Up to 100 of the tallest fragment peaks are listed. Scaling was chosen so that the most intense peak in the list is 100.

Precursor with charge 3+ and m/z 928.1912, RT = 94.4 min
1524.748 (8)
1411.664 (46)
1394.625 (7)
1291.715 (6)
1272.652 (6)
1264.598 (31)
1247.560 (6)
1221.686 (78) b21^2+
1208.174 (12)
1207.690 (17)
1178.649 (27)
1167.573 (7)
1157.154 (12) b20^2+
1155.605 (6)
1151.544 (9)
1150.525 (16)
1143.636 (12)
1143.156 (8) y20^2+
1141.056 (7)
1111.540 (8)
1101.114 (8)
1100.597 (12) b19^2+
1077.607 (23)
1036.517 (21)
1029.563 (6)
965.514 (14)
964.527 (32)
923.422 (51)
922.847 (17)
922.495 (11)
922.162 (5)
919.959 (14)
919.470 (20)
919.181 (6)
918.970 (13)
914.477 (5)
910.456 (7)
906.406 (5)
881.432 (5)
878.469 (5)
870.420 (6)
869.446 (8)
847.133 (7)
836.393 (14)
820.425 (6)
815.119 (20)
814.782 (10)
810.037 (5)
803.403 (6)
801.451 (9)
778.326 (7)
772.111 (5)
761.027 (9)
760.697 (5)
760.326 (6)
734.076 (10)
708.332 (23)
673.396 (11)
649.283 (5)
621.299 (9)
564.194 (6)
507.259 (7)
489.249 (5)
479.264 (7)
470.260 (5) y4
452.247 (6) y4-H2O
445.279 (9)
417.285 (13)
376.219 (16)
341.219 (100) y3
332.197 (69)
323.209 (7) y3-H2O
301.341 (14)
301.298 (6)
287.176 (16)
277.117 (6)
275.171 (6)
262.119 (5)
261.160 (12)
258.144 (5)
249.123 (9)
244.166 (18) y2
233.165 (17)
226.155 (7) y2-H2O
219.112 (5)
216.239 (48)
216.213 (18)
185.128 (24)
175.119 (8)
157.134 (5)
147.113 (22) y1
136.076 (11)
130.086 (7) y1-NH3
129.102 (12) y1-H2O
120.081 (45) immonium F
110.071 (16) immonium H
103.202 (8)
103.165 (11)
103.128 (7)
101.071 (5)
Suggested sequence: LREVVETPLLHPERFVNLGIEPPK
Est. probability: 0.90
Chemical formula: C128H208N34O35
Theoretical neutral mass: 2781.5541 Da
Error: -0.8 ppm
Matched intensity: 25%
Bond coverage: 6 of 23
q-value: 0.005
Organism: Mus musculus
Observed mass: 2781.552 Da
Looks chimeric with: IAFIFNNLSQSNMTQK, charge 2, m/z 928.47; its peaks: b2 185.128, y2 275.171, b3 332.197, y3 376.219, b4 445.279, y4 507.259, y5 621.299, y6 708.332, y7 836.393, y8 923.422, y9 1036.517, y11 1264.598, y12 1411.664, y13 1524.748

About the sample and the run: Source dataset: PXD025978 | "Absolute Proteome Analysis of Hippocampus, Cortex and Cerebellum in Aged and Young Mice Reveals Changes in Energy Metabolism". Organism(s): Mus musculus. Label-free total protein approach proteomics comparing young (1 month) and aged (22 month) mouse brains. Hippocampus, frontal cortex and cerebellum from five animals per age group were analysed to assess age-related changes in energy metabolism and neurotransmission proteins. The sample: strain: C57BL/10J; extract: SDS lysate, MED FASP LysC and trypsin digest. Proteolysis: trypsin. Tandem mass spectra were obtained on Q Exactive HF by means of HCD fragmentation.